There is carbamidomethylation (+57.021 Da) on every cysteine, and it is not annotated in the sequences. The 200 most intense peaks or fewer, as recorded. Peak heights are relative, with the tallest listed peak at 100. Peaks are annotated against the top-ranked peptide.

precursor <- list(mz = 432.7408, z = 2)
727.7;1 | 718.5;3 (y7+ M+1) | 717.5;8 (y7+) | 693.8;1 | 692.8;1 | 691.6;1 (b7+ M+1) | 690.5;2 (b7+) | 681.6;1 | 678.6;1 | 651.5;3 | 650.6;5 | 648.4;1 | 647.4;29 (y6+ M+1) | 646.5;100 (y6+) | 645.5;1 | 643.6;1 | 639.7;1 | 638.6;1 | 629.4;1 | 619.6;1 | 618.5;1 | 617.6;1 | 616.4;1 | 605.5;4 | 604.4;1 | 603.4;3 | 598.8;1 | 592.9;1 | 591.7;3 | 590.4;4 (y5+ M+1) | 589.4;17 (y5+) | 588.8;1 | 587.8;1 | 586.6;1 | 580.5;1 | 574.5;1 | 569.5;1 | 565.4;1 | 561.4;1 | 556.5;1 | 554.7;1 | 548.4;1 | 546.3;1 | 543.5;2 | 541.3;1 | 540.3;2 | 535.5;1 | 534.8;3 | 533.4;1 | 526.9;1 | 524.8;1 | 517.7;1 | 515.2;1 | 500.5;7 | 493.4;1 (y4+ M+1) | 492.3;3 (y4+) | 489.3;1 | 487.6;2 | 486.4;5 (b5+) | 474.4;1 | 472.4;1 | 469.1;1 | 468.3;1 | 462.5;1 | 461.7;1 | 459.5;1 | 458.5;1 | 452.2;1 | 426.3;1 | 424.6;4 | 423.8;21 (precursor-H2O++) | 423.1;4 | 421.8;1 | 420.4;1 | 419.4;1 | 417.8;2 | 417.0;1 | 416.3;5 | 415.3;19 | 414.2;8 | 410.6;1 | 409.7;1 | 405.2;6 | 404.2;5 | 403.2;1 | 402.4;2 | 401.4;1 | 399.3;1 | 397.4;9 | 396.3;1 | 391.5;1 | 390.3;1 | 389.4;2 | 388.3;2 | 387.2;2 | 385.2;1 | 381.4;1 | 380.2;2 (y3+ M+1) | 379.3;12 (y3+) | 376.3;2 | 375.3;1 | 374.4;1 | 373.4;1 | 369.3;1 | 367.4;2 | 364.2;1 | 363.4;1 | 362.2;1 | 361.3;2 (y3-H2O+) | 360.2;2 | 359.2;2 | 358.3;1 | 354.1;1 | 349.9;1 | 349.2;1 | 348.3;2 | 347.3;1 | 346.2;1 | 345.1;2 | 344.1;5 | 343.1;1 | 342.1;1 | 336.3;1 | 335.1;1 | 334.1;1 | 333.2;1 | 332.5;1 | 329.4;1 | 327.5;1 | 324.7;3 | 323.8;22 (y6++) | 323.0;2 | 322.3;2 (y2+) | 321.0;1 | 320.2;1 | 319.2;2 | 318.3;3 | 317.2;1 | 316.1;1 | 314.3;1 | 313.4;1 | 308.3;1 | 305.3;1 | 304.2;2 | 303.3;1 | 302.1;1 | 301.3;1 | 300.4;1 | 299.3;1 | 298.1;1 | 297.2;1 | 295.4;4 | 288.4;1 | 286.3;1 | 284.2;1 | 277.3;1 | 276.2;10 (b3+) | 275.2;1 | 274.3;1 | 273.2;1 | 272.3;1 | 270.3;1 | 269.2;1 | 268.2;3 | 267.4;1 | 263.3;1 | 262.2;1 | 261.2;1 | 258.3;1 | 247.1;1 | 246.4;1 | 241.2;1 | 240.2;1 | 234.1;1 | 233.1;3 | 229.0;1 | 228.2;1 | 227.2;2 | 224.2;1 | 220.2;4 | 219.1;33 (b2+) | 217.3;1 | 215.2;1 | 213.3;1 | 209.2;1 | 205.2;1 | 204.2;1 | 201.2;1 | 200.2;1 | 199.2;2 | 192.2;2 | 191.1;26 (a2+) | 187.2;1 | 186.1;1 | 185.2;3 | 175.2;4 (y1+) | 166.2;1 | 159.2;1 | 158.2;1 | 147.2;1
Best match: FAGPLGFR
Reliability: confident, 99%
Other contenders: none close
Modifications: none | Elemental formula: C42H61N11O9 | Calculated mass: 863.4654 Da | Matched intensity: 53% | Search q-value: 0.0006 | Taxon: Myxococcus xanthus | Neutral mass: 863.467 Da | Termini: one end was not made by the enzyme | Residues the ladder does not order: none

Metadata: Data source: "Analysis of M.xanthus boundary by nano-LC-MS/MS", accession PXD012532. The sample originates from Myxococcus xanthus DK 1622. Experimental condition: strain: DK1622; material: colony cells from interaction zone; medium: CTT agar (1.5%); pairing: wild type with wild type (non-boundary); genotype: wild type. Peptides were generated by digestion with trypsin. The fragmentation method was CID, and the measurements were made on LTQ Orbitrap Velos. Fragments were measured at unit resolution, so match them within 0.5 m/z.